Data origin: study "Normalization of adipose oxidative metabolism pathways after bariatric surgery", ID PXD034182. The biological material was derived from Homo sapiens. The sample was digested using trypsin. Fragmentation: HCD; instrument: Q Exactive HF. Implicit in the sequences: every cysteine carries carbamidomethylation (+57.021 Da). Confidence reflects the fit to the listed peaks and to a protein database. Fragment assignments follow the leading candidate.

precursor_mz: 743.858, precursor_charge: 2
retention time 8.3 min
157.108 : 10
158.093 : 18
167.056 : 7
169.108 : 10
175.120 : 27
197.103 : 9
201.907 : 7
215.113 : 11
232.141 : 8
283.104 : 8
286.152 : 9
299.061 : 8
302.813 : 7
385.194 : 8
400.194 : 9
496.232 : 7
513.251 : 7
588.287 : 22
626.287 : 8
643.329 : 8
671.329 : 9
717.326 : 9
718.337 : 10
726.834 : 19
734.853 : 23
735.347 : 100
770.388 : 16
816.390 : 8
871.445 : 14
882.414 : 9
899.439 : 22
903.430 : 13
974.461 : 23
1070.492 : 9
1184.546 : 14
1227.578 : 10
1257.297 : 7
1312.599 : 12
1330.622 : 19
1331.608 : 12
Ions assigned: y1 +R 175.120 | y2 +G 232.141 | y6 588.287 | y7 +E 717.326 | y8 +V 816.390 | y9 +S 903.430 | y10 +A 974.461 | y14 1330.622 | b4 385.194 | b5 +Q 513.251 | b7 +AS 671.329 | b8 +V 770.388 | b9 +E 899.439 | b11 +NG 1070.492 | b12 +N 1184.546 | b14 +AG 1312.599 | y1-H2O 157.108 | y1-NH3 158.093 | y2-NH3 215.113 | y3-NH3 286.152 | y4-NH3 400.194 | b2-NH3 197.103 | b5-NH3 496.232 | b9-NH3 882.414 | a7 643.329 | a9 871.445 | p-H2O++ 734.853 | p-NH3++ 735.347
Potential peptides:
* RGGNQASVENGNAGR, probability 0.99
Modifications: none
Elemental formula: C56H95N25O23
Theoretical neutral mass: 1485.7033 Da
Matched intensity: 80%
Backbone bonds with an ion: 11 of 14
Protein match: Extracellular superoxide dismutase [Cu-Zn] (SOD3, P08294)
Position in protein: 189-203
Protein's organism: Homo sapiens
Observed mass: 1485.701 Da
Peptide ends: one end was not made by the enzyme